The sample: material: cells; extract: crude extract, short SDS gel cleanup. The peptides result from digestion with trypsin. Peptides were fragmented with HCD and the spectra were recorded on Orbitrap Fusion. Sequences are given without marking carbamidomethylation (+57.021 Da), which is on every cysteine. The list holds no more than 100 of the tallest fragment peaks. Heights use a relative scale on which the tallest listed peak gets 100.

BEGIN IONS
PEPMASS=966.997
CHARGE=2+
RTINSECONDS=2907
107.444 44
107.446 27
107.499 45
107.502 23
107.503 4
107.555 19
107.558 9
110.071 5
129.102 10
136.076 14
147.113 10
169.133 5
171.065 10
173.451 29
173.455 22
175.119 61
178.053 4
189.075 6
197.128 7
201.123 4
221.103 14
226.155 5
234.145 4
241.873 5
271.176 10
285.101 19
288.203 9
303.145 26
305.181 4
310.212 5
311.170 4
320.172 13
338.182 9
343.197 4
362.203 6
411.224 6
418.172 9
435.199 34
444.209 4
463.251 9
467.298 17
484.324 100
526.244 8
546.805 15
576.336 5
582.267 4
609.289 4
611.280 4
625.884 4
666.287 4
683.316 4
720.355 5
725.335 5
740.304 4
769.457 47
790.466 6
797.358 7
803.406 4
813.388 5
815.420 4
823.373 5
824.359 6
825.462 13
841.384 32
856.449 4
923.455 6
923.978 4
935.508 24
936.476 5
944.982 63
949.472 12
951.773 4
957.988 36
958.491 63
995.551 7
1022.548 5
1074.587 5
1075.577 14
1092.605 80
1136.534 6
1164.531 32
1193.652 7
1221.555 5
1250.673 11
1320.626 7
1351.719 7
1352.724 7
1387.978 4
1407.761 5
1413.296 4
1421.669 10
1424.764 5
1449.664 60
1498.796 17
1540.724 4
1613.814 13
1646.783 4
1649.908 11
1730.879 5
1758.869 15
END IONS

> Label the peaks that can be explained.
175.119 y1
288.203 y2
484.324 y4
769.457 y7
995.551 y9
1092.605 y10
546.805 y10^2
1193.652 y11
1250.673 y12
1351.719 y13
1498.796 y14
1613.814 y15
320.172 b2
435.199 b3
582.267 b4
683.316 b5
841.384 b7
1164.531 b10
1221.555 b11
611.280 b11^2
1320.626 b12
1449.664 b13
725.335 b13^2
1758.869 b16
271.176 y2-NH3
467.298 y4-NH3
1074.587 y10-H2O
1075.577 y10-NH3
303.145 b2-NH3
418.172 b3-NH3
666.287 b5-NH3
823.373 b7-H2O
824.359 b7-NH3
813.388 a7
1136.534 a10
1421.669 a13
1730.879 a16
957.988 precursor-H2O^2
169.133 PV-CO internal
197.128 PV internal
310.212 PVI internal
609.289 PPEGVE internal
136.076 Y immonium
958.491 precursor-H2O^2 13C
1352.724 y13 13C

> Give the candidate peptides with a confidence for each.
{"YRDFTGTPPEGVEPVIR": 0.99}

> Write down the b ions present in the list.
b2, b3, b4, b5, b7, b10, b11, b12, b13 and b16.

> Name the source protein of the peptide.
Glutamate--tRNA ligase (gltX2, A0AA86E0Z8, Sulfurospirillum multivorans), residues 124 to 140.